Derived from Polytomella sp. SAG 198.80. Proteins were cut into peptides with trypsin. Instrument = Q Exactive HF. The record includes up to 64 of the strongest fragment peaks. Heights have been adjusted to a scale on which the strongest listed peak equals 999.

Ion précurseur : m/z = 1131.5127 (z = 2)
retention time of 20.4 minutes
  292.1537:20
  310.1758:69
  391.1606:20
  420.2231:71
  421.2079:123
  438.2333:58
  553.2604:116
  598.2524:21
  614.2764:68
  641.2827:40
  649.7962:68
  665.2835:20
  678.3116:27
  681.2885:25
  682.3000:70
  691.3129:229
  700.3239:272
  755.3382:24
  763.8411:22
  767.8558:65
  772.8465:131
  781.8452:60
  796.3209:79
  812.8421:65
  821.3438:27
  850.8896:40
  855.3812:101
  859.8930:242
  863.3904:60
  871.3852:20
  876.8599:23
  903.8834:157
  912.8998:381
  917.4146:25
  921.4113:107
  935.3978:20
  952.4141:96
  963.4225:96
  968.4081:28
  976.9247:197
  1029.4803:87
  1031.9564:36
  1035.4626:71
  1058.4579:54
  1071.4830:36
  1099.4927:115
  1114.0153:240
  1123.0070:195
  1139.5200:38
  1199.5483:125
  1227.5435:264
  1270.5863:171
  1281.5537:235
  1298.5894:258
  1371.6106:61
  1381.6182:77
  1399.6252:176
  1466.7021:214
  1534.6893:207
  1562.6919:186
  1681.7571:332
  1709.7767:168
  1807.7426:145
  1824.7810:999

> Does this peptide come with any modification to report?
The answer is no.

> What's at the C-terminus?
Residue: lysine (K).

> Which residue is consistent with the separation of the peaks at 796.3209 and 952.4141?
A residue mass of 156.1011, that of arginine (R), matches the observed gap of 156.0932.

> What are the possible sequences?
{"TVNNDHDRFQATYFDQYK": 0.99}

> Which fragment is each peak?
{"y(2)": 310.1758, "int. FDQ": 391.1606, "y(3)-H2O": 420.2231, "y(3)-NH3": 421.2079, "y(3)": 438.2333, "y(4)": 553.2604, "b(10)++": 614.2764, "b(11)-NH3++": 641.2827, "b(11)++": 649.7962, "b(6)": 681.2885, "b(12)-H2O++": 691.3129, "y(5)": 700.3239, "b(13)-H2O++": 772.8465, "b(13)++": 781.8452, "b(7)": 796.3209, "y(13)-H2O++": 850.8896, "b(14)++": 855.3812, "y(13)++": 859.8930, "y(6)": 863.3904, "b(15)-H2O++": 903.8834, "b(15)++": 912.8998, "y(14)++": 917.4146, "b(8)-NH3": 935.3978, "b(8)": 952.4141, "b(16)-NH3++": 968.4081, "b(16)++": 976.9247, "y(8)": 1035.4626, "b(17)++": 1058.4579, "b(9)": 1099.4927, "p-NH3++": 1123.0070, "a(10)": 1199.5483, "b(10)": 1227.5435, "a(11)": 1270.5863, "b(11)-NH3": 1281.5537, "b(11)": 1298.5894, "b(12)-H2O": 1381.6182, "b(12)": 1399.6252, "y(11)": 1466.7021, "a(13)": 1534.6893, "b(13)": 1562.6919, "a(14)": 1681.7571, "b(14)": 1709.7767, "b(15)-NH3": 1807.7426, "b(15)": 1824.7810}

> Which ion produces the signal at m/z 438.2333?
m/z 438.2333 is labelled y(3), which refers to the last 3 residues (QYK), charge 1+.

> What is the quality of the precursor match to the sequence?
We calculate m/z 1131.5142, so the error is -1.3 ppm.

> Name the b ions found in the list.
b6, b7, b8, b9, b10, b11, b12, b13, b14, b15, b16 and b17.

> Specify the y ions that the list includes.
y2, y3, y4, y5, y6, y8, y11, y13 and y14.